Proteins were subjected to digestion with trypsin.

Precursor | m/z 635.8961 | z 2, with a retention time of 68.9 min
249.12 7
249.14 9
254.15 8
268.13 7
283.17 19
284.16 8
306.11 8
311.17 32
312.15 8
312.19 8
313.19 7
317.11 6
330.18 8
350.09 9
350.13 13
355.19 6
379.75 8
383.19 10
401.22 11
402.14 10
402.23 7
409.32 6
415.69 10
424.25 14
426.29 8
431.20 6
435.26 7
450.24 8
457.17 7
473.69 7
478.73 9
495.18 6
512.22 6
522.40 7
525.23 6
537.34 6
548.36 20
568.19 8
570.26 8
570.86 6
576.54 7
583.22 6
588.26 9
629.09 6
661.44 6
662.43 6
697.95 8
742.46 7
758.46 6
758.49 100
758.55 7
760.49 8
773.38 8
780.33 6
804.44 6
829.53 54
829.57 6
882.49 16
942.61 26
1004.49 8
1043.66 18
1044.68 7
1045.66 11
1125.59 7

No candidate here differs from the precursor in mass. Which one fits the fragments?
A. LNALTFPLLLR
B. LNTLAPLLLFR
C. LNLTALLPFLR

Which one? B, LNTLAPLLLFR. b and y ions matched in the spectrum: 3 for A, 8 for B and 5 for C.

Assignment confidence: 99%
Peak annotations: {"y3": 435.26, "y4": 548.36, "y5": 661.44, "y6": 758.49, "y6++": 379.75, "y7": 829.53, "y8": 942.61, "y9": 1043.66, "b3-H2O": 311.17, "b3-NH3": 312.15, "b4-H2O": 424.25}